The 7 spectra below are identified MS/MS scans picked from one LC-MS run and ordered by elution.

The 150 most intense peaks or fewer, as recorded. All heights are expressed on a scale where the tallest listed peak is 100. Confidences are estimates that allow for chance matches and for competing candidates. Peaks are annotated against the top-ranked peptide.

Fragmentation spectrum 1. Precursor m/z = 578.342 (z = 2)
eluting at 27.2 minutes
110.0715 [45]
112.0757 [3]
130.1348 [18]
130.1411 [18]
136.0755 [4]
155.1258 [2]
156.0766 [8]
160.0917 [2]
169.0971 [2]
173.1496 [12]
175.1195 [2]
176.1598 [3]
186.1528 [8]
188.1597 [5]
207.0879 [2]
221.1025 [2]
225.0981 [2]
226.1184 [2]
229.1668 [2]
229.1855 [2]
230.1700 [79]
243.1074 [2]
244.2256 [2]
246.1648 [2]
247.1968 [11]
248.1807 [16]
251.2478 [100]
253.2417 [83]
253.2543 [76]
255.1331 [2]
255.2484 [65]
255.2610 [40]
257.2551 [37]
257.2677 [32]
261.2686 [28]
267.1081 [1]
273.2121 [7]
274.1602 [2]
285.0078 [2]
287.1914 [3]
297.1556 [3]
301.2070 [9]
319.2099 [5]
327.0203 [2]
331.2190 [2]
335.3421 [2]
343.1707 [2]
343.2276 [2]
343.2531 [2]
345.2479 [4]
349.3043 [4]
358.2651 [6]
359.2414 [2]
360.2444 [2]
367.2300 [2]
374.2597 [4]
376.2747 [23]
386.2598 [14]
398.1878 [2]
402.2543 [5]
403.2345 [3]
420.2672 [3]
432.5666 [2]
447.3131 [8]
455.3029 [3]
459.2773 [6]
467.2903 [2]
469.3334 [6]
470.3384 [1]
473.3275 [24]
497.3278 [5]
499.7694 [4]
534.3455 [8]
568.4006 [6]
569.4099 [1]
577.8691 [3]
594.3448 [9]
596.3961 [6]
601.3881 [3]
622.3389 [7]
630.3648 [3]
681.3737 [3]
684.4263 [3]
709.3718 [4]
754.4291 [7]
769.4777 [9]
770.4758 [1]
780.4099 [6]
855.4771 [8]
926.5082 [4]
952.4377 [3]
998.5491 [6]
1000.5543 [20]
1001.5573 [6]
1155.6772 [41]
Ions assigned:
  230.17 intact tag
  1155.68 precursor
  376.27 y1
  130.14 reporter
  130.13 reporter
  301.21 b1
  594.34 a4
  534.35 y3
  855.48 y6
  447.31 y2
  622.34 b4
  273.21 a1
  754.43 y5
  358.27 y1-H2O
  459.28 b3
  780.41 b6
  402.25 b2
  709.37 b5
  136.08 immonium Y
  374.26 a2
  681.37 a5
Best match: [TMT6plex]-ATGYSAK[TMT6plex]
ID confidence: 0.90
Other candidates: none
Formula: C46[13C]8H88N10[15N]2O15; Calculated monoisotopic mass: 1154.6701 Da

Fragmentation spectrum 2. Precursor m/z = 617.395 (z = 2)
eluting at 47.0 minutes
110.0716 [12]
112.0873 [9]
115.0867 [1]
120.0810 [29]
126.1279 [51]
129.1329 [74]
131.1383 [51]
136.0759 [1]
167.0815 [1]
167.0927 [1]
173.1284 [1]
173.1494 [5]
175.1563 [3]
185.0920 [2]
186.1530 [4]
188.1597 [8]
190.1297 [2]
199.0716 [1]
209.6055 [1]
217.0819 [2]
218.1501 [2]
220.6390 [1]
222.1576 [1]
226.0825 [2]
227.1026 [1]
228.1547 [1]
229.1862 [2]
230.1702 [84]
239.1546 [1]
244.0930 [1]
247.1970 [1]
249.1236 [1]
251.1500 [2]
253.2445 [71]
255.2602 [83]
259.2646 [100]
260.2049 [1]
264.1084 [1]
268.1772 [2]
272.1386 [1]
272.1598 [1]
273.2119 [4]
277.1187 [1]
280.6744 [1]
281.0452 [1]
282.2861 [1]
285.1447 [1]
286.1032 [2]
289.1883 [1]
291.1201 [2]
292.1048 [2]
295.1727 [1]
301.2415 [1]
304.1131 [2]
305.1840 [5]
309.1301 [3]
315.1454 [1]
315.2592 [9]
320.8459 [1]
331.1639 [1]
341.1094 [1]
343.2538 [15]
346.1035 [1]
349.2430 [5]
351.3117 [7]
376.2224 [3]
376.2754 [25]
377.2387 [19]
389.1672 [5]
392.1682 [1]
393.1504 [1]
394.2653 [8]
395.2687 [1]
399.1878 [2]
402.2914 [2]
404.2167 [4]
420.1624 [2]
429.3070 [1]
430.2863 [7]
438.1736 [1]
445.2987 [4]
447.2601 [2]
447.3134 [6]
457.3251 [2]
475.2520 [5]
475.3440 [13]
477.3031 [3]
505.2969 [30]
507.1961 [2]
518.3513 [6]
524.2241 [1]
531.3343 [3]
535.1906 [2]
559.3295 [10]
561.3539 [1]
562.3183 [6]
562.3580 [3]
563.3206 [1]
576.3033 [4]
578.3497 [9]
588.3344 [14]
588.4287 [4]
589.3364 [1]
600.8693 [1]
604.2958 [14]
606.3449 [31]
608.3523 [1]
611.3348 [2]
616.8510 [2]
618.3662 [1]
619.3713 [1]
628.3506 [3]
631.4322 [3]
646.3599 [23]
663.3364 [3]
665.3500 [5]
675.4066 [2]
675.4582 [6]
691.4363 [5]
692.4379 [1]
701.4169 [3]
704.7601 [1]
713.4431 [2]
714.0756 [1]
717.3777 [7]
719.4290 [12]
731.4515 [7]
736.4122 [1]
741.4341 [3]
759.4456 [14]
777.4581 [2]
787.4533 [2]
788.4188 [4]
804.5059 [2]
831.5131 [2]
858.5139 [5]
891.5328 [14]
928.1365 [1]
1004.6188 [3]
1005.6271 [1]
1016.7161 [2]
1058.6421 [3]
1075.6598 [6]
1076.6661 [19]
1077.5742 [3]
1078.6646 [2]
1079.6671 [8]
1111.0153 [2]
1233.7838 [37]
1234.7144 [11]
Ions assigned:
  230.17 intact tag
  129.13 reporter
  131.14 reporter
  126.13 reporter
  1233.78 precursor
  376.28 y1
  646.36 b4
  343.25 b1
  891.53 y6
  759.45 b5
  475.34 y2
  559.33 b3
  315.26 a1
  731.45 a5
  430.29 b2
  675.46 y4
  858.51 b6
  588.43 y3
  531.33 a3
  628.35 b4-H2O
  741.43 b5-H2O
  804.51 y5
  402.29 a2
  618.37 a4
Best match: [TMT6plex]-LSESIVK[TMT6plex]
ID confidence: 0.99
Other candidates: none
Formula: C50[13C]8H102N10[15N]2O16; Calculated monoisotopic mass: 1232.7746 Da; Protein: Protein CutA, chloroplastic (KIW84_051568, A0A9D4WMZ9); Residues: 106-112

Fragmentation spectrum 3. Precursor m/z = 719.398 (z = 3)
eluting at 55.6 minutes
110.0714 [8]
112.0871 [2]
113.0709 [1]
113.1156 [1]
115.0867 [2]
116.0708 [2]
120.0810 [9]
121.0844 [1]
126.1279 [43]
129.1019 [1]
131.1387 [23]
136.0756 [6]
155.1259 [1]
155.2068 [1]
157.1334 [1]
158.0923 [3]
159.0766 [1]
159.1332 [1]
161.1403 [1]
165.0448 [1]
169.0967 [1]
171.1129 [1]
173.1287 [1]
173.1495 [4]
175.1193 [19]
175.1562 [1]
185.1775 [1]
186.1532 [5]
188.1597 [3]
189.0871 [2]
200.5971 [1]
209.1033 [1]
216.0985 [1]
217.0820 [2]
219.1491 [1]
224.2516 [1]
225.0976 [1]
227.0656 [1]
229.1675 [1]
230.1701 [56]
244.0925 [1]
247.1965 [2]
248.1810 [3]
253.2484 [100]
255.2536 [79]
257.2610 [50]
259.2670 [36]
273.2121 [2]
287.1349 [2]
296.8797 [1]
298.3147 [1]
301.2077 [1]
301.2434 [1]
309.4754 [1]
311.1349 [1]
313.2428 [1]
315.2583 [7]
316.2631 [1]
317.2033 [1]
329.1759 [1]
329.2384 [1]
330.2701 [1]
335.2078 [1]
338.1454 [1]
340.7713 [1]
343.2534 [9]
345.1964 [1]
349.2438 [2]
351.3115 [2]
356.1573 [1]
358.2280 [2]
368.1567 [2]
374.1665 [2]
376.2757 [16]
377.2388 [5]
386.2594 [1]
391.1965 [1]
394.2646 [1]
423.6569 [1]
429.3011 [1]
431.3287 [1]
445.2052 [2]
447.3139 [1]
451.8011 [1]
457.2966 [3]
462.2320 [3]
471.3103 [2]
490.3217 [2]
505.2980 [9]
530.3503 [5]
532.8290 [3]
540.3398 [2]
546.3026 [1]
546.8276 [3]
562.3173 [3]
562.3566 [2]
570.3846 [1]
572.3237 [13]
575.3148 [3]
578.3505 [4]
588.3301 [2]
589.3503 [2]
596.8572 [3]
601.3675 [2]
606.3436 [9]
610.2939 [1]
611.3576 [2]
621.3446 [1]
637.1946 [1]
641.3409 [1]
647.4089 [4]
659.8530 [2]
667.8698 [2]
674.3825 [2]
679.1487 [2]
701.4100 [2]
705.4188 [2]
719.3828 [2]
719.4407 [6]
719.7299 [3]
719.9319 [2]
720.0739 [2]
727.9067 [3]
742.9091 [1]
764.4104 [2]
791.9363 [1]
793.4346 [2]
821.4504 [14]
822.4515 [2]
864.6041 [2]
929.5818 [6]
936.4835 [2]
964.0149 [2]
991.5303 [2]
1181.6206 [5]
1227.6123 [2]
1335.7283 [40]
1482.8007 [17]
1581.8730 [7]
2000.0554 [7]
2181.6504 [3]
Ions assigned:
  230.17 intact tag
  126.13 reporter
  1335.73 b7
  131.14 reporter
  175.12 y1
  1482.80 b8
  821.45 y7
  572.32 b3
  120.08 immonium F
  343.25 b1
  315.26 a1
  1581.87 b9
  929.58 b4
  136.08 immonium Y
  457.30 b2
  546.83 b5^2
  575.31 y5
  462.23 y4
  158.09 y1-NH3
  936.48 y8
  374.17 y3-NH3
  674.38 y6
  991.53 b13^2
  112.09 immonium R-NH3
  445.21 y4-NH3
  1227.61 y10
  764.41 int(DK[TMT6plex]YQ)
  822.45 y7 13C
  287.13 y2-NH3
  659.85 b7-NH3^2
  429.30 a2
  391.20 y3
  121.08 immonium F 13C
  316.26 a1 13C
Best match: [TMT6plex]-LNDK[TMT6plex]YQDFVIASER
ID confidence: 0.99
Other candidates: none
Formula: C91[13C]8H156N22[15N]2O29; Calculated monoisotopic mass: 2155.1679 Da; Protein: Ig-like domain-containing protein (KIW84_077127, A0A9D4VYB9); Residues: 636-649

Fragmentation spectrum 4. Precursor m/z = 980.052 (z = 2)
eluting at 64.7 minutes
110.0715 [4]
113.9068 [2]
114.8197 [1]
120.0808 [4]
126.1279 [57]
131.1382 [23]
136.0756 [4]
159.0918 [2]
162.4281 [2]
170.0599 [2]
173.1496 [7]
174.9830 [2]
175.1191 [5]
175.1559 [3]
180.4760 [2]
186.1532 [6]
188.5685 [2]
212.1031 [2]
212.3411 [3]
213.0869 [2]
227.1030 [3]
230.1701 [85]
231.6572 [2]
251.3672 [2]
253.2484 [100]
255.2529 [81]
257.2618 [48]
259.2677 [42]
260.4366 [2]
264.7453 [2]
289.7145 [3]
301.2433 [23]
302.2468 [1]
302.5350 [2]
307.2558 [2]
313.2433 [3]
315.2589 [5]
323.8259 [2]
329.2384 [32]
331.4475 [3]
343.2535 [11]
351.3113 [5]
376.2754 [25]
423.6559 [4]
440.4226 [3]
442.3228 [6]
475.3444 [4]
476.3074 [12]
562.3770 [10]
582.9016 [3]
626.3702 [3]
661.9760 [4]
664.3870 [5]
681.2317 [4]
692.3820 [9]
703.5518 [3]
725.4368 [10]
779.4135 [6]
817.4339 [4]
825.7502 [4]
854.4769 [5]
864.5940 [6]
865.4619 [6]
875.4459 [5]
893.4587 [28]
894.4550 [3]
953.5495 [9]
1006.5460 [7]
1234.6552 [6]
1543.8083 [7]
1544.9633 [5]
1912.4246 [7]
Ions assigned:
  230.17 intact tag
  126.13 reporter
  329.24 b1
  893.46 b6
  376.28 y1
  301.24 a1
  131.14 reporter
  476.31 b2
  725.44 y4
  562.38 y3
  692.38 b4
  953.55 y6
  1006.55 b7
  779.41 b5
  1234.66 b9
  865.46 a6
  854.48 y5
  664.39 a4
  875.45 b6-H2O
  136.08 immonium Y
  475.34 y2
  120.08 immonium F
  894.46 b6 13C
  302.25 a1 13C
Best match: [TMT6plex]-VFSESNIVEYSVK[TMT6plex]
ID confidence: 0.99
Other candidates: none
Formula: C84[13C]8H145N17[15N]2O27; Calculated monoisotopic mass: 1958.0766 Da; Protein: NTF2-like domain-containing protein (KIW84_064664, A0A9D4WEY6); Residues: 100-112

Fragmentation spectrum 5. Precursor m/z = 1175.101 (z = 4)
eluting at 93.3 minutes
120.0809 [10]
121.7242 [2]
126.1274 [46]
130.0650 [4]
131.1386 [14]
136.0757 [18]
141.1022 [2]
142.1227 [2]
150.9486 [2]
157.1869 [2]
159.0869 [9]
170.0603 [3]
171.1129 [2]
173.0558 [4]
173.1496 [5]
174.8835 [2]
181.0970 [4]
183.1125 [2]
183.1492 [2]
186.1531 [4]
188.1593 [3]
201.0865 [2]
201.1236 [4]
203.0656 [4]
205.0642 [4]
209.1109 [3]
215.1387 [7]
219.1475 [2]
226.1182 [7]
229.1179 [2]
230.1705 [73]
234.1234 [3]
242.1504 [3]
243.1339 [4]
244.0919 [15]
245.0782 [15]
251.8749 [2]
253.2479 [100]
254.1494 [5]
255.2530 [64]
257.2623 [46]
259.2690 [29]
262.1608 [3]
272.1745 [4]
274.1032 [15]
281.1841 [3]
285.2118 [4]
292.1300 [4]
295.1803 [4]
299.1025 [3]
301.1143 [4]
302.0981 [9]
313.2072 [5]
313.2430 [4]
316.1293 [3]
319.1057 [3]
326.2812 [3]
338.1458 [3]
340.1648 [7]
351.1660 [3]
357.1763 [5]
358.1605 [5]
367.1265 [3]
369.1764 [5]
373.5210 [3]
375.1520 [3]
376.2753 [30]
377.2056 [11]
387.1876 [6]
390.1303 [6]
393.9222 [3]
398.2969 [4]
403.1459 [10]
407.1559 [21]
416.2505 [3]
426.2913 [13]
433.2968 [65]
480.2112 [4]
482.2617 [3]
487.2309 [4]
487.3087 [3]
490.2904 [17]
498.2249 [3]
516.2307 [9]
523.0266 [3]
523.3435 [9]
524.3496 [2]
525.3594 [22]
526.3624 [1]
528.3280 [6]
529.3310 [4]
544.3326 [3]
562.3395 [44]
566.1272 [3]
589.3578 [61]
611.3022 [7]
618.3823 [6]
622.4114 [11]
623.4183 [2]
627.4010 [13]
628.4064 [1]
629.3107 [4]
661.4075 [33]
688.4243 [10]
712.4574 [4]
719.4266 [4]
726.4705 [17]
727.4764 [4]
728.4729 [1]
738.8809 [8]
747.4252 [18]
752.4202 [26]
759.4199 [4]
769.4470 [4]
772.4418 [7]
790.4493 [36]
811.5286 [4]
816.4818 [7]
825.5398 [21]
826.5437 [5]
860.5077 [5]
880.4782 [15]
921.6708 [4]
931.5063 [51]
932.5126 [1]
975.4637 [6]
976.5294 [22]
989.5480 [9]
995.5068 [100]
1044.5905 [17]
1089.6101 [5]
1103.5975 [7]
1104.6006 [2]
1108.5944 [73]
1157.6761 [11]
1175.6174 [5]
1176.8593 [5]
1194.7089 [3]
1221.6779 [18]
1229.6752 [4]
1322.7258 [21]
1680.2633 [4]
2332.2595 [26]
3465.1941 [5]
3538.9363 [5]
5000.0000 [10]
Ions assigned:
  995.51 b6
  1108.59 b7
  230.17 intact tag
  433.30 y2
  589.36 b3
  931.51 b6-CH4SO
  126.13 reporter
  562.34 y3
  790.45 y5
  661.41 y4
  376.28 y1
  752.42 b4
  2332.26 y16-CH4SO
  976.53 y6
  525.36 b3-CH4SO
  1322.73 b9
  407.16 int(YQD)
  136.08 immonium Y
  1221.68 b8
  747.43 int(PYK[TMT6plex]E)
  1044.59 b7-CH4SO
  490.29 b2
  274.10 int(TGD)
  880.48 b5
  131.14 reporter
  426.29 b2-CH4SO
  377.21 b1
  1157.68 b8-CH4SO
  403.15 int(TGDE)
  688.42 b4-CH4SO
  302.10 int(GDE)
  989.55 int(PYK[TMT6plex]EIE)
  816.48 b5-CH4SO
  772.44 y5-H2O
  387.19 int(LTGD)
  618.38 int(PYK[TMT6plex])
  860.51 int(PYK[TMT6plex]EI)
  1089.61 y7
  358.16 int(DEL)
  357.18 int(QDL)
  1229.68 y9-CH4SO
  301.11 int(ENG)
  544.33 y3-H2O
  319.11 int(NGM[Oxidation])
  932.51 b6-CH4SO 13C
  526.36 b3-CH4SO 13C
Best match: [TMT6plex]-M[Oxidation]LVYQDLLTGDELLSDSYPYK[TMT6plex]EIENGM[Oxidation]LWEVEGK[TMT6plex]
ID confidence: 0.90
Other candidates: none
Formula: C203[13C]12H333N42[15N]3O67S2; Calculated monoisotopic mass: 4696.3789 Da; Protein: Translationally-controlled tumor protein homolog (TCTP, P50906); Residues: 1-34

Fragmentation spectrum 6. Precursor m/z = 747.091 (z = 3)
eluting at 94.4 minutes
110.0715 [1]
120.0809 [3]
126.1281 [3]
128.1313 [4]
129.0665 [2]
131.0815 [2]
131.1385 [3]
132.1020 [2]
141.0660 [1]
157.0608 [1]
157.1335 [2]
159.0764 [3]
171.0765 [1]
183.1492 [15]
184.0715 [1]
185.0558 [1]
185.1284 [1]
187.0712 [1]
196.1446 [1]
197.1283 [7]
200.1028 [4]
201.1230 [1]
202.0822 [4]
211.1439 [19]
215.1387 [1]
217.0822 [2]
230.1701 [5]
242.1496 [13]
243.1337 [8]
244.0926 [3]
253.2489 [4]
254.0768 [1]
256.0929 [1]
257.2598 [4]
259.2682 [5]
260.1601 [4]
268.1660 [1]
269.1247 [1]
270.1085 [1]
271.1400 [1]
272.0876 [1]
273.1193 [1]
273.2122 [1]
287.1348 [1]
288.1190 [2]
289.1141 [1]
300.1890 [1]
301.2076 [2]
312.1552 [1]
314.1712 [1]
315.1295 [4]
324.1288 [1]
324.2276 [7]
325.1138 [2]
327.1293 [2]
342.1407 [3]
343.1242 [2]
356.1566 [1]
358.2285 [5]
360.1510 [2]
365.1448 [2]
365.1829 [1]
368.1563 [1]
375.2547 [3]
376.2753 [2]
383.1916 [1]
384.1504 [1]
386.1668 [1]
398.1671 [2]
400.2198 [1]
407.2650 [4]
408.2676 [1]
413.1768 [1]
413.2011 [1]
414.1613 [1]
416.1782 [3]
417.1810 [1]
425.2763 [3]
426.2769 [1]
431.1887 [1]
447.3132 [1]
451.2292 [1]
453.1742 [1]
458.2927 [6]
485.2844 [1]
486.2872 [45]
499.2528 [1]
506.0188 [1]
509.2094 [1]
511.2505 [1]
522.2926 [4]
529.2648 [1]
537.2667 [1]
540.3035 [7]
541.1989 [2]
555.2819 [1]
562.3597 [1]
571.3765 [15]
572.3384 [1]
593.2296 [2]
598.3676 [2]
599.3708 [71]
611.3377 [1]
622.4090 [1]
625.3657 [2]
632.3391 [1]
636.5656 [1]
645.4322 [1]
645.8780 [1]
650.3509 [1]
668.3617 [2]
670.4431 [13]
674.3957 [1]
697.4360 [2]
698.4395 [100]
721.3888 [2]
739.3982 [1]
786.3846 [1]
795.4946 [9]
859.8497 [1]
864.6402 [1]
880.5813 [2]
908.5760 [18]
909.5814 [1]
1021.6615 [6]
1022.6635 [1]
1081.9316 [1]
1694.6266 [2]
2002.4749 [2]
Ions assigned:
  698.44 b5
  599.37 b4
  486.29 b3
  211.14 int(PL)
  908.58 b7
  183.15 int(PL-CO)
  571.38 a4
  242.15 y2-H2O
  670.44 a5
  795.49 b6
  243.13 y2-NH3
  324.23 int(PLL)
  540.30 int(PLLTD)
  197.13 int(VP)
  458.29 a3
  1021.66 b8
  230.17 intact tag
  358.23 b2
  200.10 int(AQ)
  315.13 int(DAGA)
  202.08 int(SN)
  260.16 y2
  128.13 reporter
  126.13 reporter
  244.09 int(DAG)
  425.28 int(PLLT)
  131.14 reporter
  159.08 int(AS)
  217.08 int(TD)
  132.10 y1
  129.07 int(AG)
  288.12 int(TDA)
  301.21 b1
  880.58 a7
  131.08 int(AS-CO)
  157.13 int(AI-CO)
  360.15 int(ASNS)
  185.13 int(AI)
  287.13 int(SAQ)
  184.07 int(SN-H2O)
  400.22 y4-H2O
  215.14 int(LT)
  273.12 int(ASN)
  269.12 int(SAQ-H2O)
  611.34 int(PLLTDA)
  187.07 int(DA)
  273.21 a1
  289.11 int(SNS)
  314.17 y3-NH3
  270.11 int(TDA-H2O)
  141.07 int(AS-H2O)
  1022.66 b8 13C
  426.28 int(PLLT) 13C
  909.58 b7 13C
Best match: [TMT6plex]-AGQLVPLLTDAGAIASNSAQL
ID confidence: 0.99
Other candidates: none
Formula: C95[13C]4H168N25[15N]O32; Calculated monoisotopic mass: 2238.2423 Da; Protein: Glutaredoxin (KIW84_053388, A0A9D5AG68); Residues: 107-127

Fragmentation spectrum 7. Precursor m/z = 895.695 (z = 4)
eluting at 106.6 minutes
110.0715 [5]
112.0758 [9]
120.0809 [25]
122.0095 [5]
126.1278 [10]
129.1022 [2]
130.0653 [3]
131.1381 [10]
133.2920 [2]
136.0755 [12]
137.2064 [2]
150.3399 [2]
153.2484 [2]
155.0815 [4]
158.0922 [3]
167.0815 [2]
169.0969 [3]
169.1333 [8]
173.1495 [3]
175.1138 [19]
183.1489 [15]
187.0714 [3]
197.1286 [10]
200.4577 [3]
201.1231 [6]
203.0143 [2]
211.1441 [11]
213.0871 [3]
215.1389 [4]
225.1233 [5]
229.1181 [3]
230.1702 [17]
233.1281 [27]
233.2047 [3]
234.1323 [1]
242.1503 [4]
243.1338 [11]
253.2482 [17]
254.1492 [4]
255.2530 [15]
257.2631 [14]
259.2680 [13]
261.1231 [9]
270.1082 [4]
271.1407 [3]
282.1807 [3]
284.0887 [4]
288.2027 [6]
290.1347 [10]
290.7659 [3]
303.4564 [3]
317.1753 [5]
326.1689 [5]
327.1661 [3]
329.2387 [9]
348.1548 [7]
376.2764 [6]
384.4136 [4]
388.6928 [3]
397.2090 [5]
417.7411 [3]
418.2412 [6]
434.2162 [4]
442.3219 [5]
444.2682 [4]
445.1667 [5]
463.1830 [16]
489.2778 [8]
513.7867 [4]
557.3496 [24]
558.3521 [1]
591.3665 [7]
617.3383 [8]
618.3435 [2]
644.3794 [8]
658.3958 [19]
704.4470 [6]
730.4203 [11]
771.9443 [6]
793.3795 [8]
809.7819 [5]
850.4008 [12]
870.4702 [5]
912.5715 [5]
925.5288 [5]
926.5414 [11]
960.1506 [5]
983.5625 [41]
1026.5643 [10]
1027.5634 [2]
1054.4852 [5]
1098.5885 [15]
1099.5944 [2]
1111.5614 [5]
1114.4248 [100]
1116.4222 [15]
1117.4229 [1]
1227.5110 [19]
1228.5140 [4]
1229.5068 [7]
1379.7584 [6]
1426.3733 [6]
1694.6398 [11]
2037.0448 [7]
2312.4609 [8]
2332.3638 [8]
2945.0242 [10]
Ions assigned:
  1114.42 b8
  983.56 y10
  557.35 b3
  1227.51 b9
  230.17 intact tag
  463.18 int(PYSD)
  1098.59 y11
  850.40 b6
  136.08 immonium Y
  926.54 y9
  730.42 y7
  126.13 reporter
  131.14 reporter
  329.24 b1
  617.34 y6
  793.38 b5
  644.38 b4
  489.28 y5
  348.15 int(PYS)
  418.24 y4
  1379.76 y14
  397.21 int(DPLA)
  442.32 b2
  326.17 int(DPL)
  1228.51 b9 13C
  270.11 int(DGP)
  254.15 int(GVP)
  271.14 int(QAA)
  282.18 int(PLA)
  158.09 y1-NH3
  618.34 y6 13C
  1099.59 y11 13C
  558.35 b3 13C
Best match: [+229.1629]-VLDSC[+45.9877]GC[+45.9877]DIIELGVPYSDPLADGPVIQAAATR
ID confidence: 0.90
Other candidates: none
Protein: CTPxI (KIW84_031560, A0A9D4XQU6); Residues: 85-116

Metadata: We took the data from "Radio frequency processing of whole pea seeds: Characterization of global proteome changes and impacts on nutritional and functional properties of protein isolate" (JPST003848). Taxon: Lathyrus oleraceus subsp. oleraceus. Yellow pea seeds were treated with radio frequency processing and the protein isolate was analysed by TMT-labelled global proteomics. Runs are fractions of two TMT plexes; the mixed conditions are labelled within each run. Sample conditions: material: seed protein isolate. Cleavage enzyme: trypsin. MS used: Q Exactive.